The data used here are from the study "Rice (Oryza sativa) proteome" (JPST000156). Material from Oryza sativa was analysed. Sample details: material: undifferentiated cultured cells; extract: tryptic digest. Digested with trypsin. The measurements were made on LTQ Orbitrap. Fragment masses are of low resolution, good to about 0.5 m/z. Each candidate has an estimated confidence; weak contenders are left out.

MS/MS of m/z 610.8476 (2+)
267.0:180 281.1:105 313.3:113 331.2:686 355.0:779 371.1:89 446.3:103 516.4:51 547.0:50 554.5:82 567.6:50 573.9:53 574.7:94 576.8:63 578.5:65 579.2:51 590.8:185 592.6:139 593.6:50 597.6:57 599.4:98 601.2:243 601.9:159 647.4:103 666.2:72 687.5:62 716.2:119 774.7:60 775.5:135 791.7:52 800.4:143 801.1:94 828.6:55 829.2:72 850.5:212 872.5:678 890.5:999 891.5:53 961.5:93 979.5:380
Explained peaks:
* 331.2 = y(3) +PSK
* 446.3 = y(4) +D
* 687.5 = y(6) +LK
* 850.5 = y(7) +Y
* 979.5 = y(8) +E
* 554.5 = y(9)^2 +K
* 371.1 = b(3) +IKE
* 647.4 = b(5) +YL
* 775.5 = b(6) +K
* 890.5 = b(7) +D
* 961.5 = y(8)-H2O
* 872.5 = b(7)-H2O
* 601.9 = p-H2O^2
* 891.5 = b(7) iso1
Putative peptide: IKEYLKDPSK - confident
Mods: none
Precursor mass error: -0.5 ppm
Cleavages seen: 7 of 9
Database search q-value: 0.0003
Precursor neutral mass: 1219.681 Da
Residues the ladder does not order: P8-K10